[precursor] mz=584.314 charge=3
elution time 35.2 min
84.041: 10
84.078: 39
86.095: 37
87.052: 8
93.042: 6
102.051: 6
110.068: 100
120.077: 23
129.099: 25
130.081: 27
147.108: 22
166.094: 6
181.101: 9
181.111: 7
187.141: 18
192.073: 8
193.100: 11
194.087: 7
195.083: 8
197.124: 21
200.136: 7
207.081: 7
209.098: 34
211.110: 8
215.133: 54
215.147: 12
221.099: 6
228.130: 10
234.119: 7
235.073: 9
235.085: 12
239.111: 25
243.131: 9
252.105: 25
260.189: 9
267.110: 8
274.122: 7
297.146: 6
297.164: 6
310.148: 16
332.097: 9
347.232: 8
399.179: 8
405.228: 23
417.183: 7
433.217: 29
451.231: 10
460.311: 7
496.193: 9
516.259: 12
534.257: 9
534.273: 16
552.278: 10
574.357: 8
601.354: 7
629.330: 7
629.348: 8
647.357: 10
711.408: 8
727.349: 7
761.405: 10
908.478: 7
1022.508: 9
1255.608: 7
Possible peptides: {"ELAHTINFNHNLSLK": "high, 99%"}
Molecular formula: C78H123N23O23; Calculated mass: 1749.9162 Da; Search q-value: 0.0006; Residues whose order the peaks leave open: E1-L2, A3-H4, I6-N9, S13-K15
Annotated peaks:
y3+: 347.23
y4+: 460.31
y5+: 574.36
y6+: 711.41
b2+: 243.13
b4+: 451.23
b5+: 552.28
b4-H2O+: 433.22
b5-H2O+: 534.27
b6-H2O+: 647.36
b7-H2O+: 761.41
b8-H2O+: 908.48
b9-H2O+: 1022.51
immonium L/I: 86.10

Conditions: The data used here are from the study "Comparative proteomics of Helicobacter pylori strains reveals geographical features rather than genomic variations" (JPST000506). Recorded for this sample: organism: Helicobacter pylori. Peptides were generated by digestion with trypsin.